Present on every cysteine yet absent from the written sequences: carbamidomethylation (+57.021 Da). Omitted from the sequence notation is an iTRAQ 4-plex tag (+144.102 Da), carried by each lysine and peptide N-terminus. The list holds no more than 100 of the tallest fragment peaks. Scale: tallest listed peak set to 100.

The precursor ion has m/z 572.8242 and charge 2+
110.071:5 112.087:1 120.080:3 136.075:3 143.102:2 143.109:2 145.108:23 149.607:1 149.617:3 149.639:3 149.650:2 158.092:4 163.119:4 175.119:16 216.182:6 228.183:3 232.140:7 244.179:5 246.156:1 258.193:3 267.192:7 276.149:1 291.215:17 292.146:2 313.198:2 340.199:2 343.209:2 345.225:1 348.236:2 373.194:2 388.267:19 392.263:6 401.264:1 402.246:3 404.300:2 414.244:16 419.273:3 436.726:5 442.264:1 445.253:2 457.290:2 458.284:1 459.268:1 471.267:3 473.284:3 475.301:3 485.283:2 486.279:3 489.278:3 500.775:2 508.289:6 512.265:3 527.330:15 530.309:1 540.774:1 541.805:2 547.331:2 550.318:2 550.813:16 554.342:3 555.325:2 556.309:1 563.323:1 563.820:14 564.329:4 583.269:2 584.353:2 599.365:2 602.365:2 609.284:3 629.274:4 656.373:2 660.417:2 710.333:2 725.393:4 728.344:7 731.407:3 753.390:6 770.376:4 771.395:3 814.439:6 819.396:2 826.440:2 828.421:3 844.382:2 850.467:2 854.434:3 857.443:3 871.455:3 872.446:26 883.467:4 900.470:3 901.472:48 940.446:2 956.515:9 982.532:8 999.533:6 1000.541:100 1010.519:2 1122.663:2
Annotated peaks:
y1 291.215
y2 392.263
y4 656.373
y6 814.439
y7 901.472
b1 244.179
b4 489.278
b5 602.365
b6 753.390
b7 854.434
y7-18 883.467
b2-18 313.198
b4-18 471.267
b5-18 584.353
a1 216.182
a6 725.393
a7 826.440
precursor-18(2+) 563.820
tag ion 145.108
Best hit: VSGTLETK plus a sodium ion in place of a proton (+21.982 Da), site not determined, probability 0.90
Protein: Non-selective voltage-gated ion channel VDAC2 (Vdac2, Q60930)

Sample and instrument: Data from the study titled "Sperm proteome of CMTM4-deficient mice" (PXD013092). The sample was obtained from Mus musculus. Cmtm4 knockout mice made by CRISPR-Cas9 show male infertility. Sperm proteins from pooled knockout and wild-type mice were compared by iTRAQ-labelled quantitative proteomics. Conditions of this sample: material: sperm; itraq mix: Cmtm4 knockout and wild type. Enzymatic digestion was performed using trypsin. Spectra were acquired on Q Exactive.